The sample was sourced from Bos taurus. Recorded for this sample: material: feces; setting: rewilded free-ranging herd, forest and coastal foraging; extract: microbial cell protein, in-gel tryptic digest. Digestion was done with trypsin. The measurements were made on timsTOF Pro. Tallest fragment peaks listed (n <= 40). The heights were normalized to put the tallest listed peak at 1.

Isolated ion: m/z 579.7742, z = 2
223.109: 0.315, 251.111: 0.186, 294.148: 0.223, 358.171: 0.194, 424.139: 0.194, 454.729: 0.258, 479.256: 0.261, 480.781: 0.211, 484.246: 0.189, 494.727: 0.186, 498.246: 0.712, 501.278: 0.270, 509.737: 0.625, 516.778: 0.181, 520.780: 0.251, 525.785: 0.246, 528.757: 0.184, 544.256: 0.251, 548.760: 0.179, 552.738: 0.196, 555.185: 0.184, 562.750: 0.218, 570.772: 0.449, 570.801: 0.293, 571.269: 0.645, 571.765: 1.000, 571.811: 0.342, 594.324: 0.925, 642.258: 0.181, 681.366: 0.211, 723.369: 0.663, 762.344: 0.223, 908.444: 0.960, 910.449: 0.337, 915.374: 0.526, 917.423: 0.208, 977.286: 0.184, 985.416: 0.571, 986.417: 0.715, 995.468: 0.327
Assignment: YSGQEGDKFK
Posterior probability: 90%
Calculated monoisotopic mass: 1157.5353 Da
Backbone bonds with an ion: 4 of 9
Source protein: Protein S100-A2 (S100A2, P10462)
Position in protein: 19-28
Protein's organism: Bos taurus
Neutral mass: 1157.534 Da
Peak labels:
m/z 908.444: y8
m/z 594.324: y5
m/z 498.246: y9(2+)
m/z 723.369: y6
m/z 571.269: p-NH3(2+)
m/z 570.772: p-H2O(2+)
m/z 995.468: y9
m/z 223.109: a2
m/z 454.729: y8(2+)